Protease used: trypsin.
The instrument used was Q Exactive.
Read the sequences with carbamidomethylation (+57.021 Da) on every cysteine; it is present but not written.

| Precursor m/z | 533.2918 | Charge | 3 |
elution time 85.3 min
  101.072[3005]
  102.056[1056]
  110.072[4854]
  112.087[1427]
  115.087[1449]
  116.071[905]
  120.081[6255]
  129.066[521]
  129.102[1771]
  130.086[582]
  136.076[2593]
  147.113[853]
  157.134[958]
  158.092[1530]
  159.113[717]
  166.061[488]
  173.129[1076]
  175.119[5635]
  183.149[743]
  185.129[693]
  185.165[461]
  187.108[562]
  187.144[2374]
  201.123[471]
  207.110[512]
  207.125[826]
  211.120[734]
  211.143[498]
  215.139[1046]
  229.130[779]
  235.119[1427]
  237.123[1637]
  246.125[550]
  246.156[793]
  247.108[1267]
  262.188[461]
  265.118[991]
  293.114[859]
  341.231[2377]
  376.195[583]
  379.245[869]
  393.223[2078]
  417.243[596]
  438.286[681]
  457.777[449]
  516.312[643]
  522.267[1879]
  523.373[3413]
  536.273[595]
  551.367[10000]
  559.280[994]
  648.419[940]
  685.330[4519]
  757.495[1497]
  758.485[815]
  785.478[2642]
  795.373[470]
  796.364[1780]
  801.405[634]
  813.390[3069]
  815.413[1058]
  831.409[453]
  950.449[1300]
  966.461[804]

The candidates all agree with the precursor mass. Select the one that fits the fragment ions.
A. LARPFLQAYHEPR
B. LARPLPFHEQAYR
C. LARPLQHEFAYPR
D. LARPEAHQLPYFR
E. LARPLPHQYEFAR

LARPLPHQYEFAR, labeled E. Totals of matched b and y ions: 4 for A, 7 for B, 5 for C, 4 for D and 13 for E.

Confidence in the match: 0.99
Ions assigned: 175.119: y1+ | 246.156: y2+ | 393.223: y3+ | 522.267: y4+ | 685.330: y5+ | 813.390: y6+ | 950.449: y7+ | 185.129: b2+ | 341.231: b3+ | 438.286: b4+ | 551.367: b5+ | 648.419: b6+ | 785.478: b7+ | 158.092: y1-NH3+ | 229.130: y2-NH3+ | 376.195: y3-NH3+ | 795.373: y6-H2O+ | 796.364: y6-NH3+ | 157.134: a2+ | 523.373: a5+ | 183.149: internal PL-CO | 207.125: internal PH-CO | 211.143: internal PL | 235.119: internal PH | 265.118: internal YE-CO | 293.114: internal YE | 101.072: imm(Q) | 102.056: imm(E) | 110.072: imm(H) | 112.087: imm(R-NH3) | 120.081: imm(F) | 136.076: imm(Y)